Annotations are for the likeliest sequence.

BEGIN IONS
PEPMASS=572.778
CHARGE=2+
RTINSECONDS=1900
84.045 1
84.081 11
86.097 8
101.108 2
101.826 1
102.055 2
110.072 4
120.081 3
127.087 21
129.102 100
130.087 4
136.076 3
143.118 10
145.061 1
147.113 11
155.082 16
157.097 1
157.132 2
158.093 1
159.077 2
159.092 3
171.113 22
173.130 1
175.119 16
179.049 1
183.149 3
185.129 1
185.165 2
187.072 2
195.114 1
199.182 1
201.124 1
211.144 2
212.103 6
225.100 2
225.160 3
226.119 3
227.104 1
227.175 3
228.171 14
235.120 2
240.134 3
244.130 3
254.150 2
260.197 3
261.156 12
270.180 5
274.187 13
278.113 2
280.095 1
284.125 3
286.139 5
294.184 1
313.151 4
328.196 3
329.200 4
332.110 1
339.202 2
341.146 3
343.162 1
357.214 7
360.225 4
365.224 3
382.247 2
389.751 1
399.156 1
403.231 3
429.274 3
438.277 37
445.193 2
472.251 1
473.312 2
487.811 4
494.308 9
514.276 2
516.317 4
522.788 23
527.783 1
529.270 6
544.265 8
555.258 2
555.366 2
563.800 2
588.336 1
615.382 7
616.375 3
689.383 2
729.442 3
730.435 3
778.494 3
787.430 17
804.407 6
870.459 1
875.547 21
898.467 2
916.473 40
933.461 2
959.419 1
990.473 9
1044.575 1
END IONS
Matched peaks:
147.113 y1 +K
261.156 y2 +N
360.225 y3 +V
473.312 y4 +L
588.336 y5 +D
689.383 y6 +T
804.407 y7 +D
933.461 y8 +E
990.473 y9 +G
544.265 y10^2 +P
155.082 b2 +GP
212.103 b3 +G
341.146 b4 +E
129.102 y1-18
130.087 y1-17
244.130 y2-17
127.087 a2
313.151 a4
84.045 immonium E-18
84.081 immonium K-17
86.097 immonium L/I
101.108 immonium K
102.055 immonium E
Proposed sequence: GPGEDTDLVNK (99%)
PTMs: none
Calculated monoisotopic mass: 1143.5408 Da
Intensity explained: 38%
Cleavages seen: 10 of 10
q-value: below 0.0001
Observed mass: 1143.541 Da
Probably mixed in: VKEGDVIEVR (2+, m/z 572.32): y1 175.119, b2 228.171, y2 274.187, b3 357.214, y3 403.231, y4 516.317, y5 615.382, y7 787.430, b8 870.459, y8 916.473, y9 1044.575

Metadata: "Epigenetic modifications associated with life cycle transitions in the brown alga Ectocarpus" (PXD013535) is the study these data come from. The sample was taken from Ectocarpus siliculosus. Conditions of this sample: strain: Ec32; material: histones from isolated nuclei; extract: acid-extracted histones, SDS-PAGE gel band, protease digest. Proteins were digested with trypsin. Precursors were fragmented using HCD; instrument: Q Exactive HF-X.